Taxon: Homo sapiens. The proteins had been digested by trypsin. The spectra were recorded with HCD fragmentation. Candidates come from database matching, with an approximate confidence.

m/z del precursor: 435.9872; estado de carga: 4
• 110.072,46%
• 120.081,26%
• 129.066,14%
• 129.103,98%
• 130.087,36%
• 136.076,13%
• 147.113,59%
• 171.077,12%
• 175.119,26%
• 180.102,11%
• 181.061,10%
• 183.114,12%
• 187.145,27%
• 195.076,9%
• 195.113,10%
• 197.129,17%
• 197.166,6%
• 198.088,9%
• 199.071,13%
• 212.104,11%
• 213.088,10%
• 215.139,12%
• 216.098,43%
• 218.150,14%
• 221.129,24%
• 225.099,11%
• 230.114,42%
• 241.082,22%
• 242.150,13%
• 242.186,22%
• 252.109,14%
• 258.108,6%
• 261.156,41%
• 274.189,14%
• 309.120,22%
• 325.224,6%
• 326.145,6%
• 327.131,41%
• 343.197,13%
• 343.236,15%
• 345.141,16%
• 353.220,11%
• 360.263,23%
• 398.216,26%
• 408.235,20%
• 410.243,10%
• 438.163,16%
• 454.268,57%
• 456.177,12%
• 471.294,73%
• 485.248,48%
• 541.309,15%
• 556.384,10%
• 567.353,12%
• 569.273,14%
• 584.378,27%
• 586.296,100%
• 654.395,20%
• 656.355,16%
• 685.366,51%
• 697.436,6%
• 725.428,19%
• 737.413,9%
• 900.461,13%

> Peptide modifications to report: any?
Nope.

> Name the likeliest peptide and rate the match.
KLTQIQESQVTSHNK (prob. 0.99)

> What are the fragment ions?
- 110.072: H immonium
- 129.103: y1-H2O
- 130.087: y1-NH3
- 147.113: y1
- 187.145: internal-LT-CO
- 197.129: internal-LT-H2O
- 198.088: internal-SQ-H2O
- 212.104: internal-TQ-H2O
- 215.139: internal-LT
- 216.098: internal-SQ
- 225.099: internal-SH
- 230.114: internal-TQ
- 242.150: internal-QI
- 242.186: b2
- 252.109: internal-HN
- 258.108: internal-QE
- 261.156: y2
- 325.224: b3-H2O
- 326.145: internal-TSH
- 327.131: internal-QES-H2O
- 343.197: internal-LTQ
- 343.236: b3
- 345.141: internal-QES
- 398.216: y3
- 454.268: b4-NH3
- 471.294: b4
- 485.248: y4
- 556.384: a5
- 567.353: b5-NH3
- 569.273: y5-NH3
- 584.378: b5
- 586.296: y5
- 685.366: y6
- 900.461: y8

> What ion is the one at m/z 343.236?
Assignment for m/z 343.236: b3, i.e. the first 3 residues (KLT), charge 1+.